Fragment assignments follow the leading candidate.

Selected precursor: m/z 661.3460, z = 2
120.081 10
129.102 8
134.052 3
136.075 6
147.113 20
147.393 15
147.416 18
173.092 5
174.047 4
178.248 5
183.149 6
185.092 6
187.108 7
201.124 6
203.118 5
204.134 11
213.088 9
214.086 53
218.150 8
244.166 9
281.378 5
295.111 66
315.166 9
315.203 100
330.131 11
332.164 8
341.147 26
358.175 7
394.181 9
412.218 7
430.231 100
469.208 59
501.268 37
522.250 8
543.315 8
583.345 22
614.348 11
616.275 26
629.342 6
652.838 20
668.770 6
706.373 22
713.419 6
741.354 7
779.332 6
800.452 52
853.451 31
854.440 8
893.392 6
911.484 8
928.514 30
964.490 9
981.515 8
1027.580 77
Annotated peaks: {"y1": 147.113, "y2": 204.134, "y4": 430.231, "y5": 501.268, "y6": 614.348, "y7": 713.419, "y8": 800.452, "y9": 928.514, "y10": 1027.580, "b2": 295.111, "b3": 394.181, "y1-H2O": 129.102, "y2-NH3": 187.108, "y3-H2O": 315.166, "y4-H2O": 412.218, "y9-NH3": 911.484, "parent-CH4SO++": 629.342, "parent-NH3++": 652.838, "imm F": 120.081}
Peptide call: FM(ox)VQSVIAPEGK
Conf.: very high
Calculated monoisotopic mass: 1320.6748 Da
Precursor mass error: +2.0 ppm
Backbone bonds with an ion: 9 of 11
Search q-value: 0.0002
Protein's organism: Trichoplusia ni
Observed mass: 1320.677 Da

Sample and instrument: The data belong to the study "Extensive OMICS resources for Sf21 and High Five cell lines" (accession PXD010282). The study's record names Spodoptera frugiperda and Trichoplusia ni. Sample conditions: strain: High Five; material: cells; extract: tryptic peptides, high pH reversed-phase prefractionated; method: MaxQuant Andromeda peak list, HCD FTMS. The digestion used trypsin. Processing: isotope clusters collapsed and converted to charge 1; other peaks left as measured.